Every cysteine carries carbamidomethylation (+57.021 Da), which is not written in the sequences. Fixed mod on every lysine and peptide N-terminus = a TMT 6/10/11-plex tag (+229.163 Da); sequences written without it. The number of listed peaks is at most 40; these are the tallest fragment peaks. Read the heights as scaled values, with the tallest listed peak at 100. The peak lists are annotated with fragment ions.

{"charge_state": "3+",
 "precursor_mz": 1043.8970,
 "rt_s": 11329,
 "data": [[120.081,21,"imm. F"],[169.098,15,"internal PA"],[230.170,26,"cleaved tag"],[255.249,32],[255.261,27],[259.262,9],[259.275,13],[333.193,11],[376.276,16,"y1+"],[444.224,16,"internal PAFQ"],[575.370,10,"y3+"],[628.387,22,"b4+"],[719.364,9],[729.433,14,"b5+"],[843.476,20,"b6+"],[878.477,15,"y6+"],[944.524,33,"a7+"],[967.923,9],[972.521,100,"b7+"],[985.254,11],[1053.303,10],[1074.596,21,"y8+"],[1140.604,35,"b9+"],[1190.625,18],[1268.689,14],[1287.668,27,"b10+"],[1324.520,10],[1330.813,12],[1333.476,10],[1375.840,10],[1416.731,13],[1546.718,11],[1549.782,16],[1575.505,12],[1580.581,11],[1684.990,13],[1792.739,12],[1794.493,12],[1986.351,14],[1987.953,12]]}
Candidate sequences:
  ILGDTNEPAFQIEAIVDPVSSEAQK - 90%
Monoisotopic mass: 3128.6647 Da
Explained intensity: 54%
Bond coverage: 10 of 24
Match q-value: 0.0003
Taxon: Mytilus galloprovincialis
Neutral mass: 3128.669 Da

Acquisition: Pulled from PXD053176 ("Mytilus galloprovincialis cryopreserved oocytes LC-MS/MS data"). In terms of species, the sample is from Mytilus galloprovincialis. Sample details: material: oocytes; multiplexed conditions: seawater control, DMSO 1.5 M, ethylene glycol 1.5 M, each cryoprotectant with flash freezing or monitored slow freezing; fraction: 4. Peptides were generated by digestion with trypsin. The spectra were recorded on LTQ Orbitrap Elite.